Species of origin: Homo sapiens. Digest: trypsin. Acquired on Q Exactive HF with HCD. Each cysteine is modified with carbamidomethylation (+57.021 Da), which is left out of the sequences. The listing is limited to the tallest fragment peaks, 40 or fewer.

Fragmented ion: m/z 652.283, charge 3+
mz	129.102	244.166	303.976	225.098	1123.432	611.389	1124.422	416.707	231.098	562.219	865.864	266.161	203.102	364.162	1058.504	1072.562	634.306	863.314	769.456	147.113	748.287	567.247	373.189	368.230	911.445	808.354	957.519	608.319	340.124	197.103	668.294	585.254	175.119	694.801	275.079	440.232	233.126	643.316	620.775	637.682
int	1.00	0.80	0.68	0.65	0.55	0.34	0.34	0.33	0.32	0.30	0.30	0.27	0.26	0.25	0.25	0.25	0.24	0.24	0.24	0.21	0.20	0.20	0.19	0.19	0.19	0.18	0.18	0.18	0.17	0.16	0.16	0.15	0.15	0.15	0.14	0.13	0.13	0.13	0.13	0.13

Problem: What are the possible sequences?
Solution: SHDGAVHKPYN[Deamidated]CSHCGK 0.99

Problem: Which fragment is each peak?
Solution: {"y1-H2O": 129.102, "b2": 225.098, "y9": 1123.432, "b8 2+": 416.707, "y9 2+": 562.219, "y15 2+": 865.864, "y3": 364.162, "y7": 863.314, "y1": 147.113, "y6": 748.287, "b6": 567.247, "b9-H2O": 911.445, "y14 2+": 808.354, "b3": 340.124, "a2": 197.103, "y11 2+": 694.801}